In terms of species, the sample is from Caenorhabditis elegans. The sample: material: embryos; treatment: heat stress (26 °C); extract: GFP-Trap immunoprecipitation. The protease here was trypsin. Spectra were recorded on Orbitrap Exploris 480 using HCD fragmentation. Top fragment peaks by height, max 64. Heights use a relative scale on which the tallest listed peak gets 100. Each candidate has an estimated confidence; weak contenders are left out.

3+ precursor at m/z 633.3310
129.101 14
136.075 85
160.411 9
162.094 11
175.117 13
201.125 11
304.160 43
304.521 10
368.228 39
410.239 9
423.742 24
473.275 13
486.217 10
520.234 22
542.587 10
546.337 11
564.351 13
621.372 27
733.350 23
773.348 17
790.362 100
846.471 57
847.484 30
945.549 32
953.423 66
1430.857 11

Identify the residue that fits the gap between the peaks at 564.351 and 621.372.
Here the gap is 57.021, a match for glycine (G) with its residue mass of 57.021.

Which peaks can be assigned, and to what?
175.117	y1 +R
304.160	y2 +E
520.234	y4 +TD
733.350	y6 +NV
790.362	y7 +G
953.423	y8 +Y
564.351	b5
621.372	b6 +G
846.471	b8 +PQ
423.742	b8(2+)
945.549	b9 +V
473.275	b9(2+)
773.348	y7-NH3
546.337	b5-H2O
136.075	imm(Y)

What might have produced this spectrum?
IIHTVGPQVYGNVTDER, near certain

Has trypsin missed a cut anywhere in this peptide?
Missed cleavages: none.

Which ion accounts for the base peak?
Identity of m/z 790.362: y7 - the last 7 residues (GNVTDER), charge 1+.